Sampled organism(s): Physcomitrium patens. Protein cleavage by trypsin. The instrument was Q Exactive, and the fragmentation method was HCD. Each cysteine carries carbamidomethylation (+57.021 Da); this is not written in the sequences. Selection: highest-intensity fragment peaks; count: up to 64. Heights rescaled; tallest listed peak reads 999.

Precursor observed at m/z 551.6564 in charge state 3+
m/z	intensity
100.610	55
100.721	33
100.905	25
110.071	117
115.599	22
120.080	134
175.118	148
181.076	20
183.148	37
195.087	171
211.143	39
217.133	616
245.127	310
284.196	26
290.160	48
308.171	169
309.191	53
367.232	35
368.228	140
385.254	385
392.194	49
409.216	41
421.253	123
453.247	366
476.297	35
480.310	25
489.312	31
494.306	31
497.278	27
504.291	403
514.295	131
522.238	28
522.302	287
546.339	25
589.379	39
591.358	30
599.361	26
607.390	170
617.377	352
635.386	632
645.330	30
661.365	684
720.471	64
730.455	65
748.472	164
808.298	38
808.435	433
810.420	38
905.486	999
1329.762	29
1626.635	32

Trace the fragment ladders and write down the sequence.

The neutral mass of the precursor (m/z 551.6564, 3+) is 1651.947 Da.

The y ladder begins at 19.018 (water plus a proton) and is read from the C-terminus:
y1 175.118: +156.100 = R
y3 385.254: +210.136 = a gap consistent with L/I + P
y4 514.295: +129.041 = E
y5 661.365: +147.070 = F
y6 808.435: +147.070 = F
y7 905.486: +97.051 = P
Taking the last y ion from MH+ leaves 747.47 = a gap (residues unknown)

The b ladder begins at 1.007 (a proton) and is read from the N-terminus:
b2 195.087: +194.080 = a gap consistent with G + H
b3 308.171: +113.084 = L/I
b4 421.253: +113.082 = L/I
b5 522.302: +101.049 = T
b6 635.386: +113.084 = L/I
b7 748.472: +113.086 = L/I

Putting the steps together: <194.080>LLTLLPFFE<210.136>R. This is not a full sequence. L = Leu or Ile.

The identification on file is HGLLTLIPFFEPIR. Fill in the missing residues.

194.080 = HG (calculated 194.080)
210.136 = PI (calculated 210.137)
Calculated mass 1651.945 Da; observed 1651.947 Da.

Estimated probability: 99%
Marked peaks: imm(H) = 110.071 | imm(F) = 120.080 | y1 = 175.118 | internal IP-CO = 183.148 | b2 = 195.087 | internal IP = 211.143 | internal PF-CO = 217.133 | internal PF = 245.127 | internal GLL = 284.196 | b3-H2O = 290.160 | b3 = 308.171 | b6-H2O 2+ = 309.191 | y3-NH3 = 368.228 | y3 = 385.254 | internal PFF = 392.194 | b4 = 421.253 | y7 2+ = 453.247 | a5 = 494.306 | b5-H2O = 504.291 | y4 = 514.295 | b5 = 522.302 | a6 = 607.390 | b6-H2O = 617.377 | b6 = 635.386 | y5 = 661.365 | a7 = 720.471 | b7-H2O = 730.455 | b7 = 748.472 | y6 = 808.435 | y7 = 905.486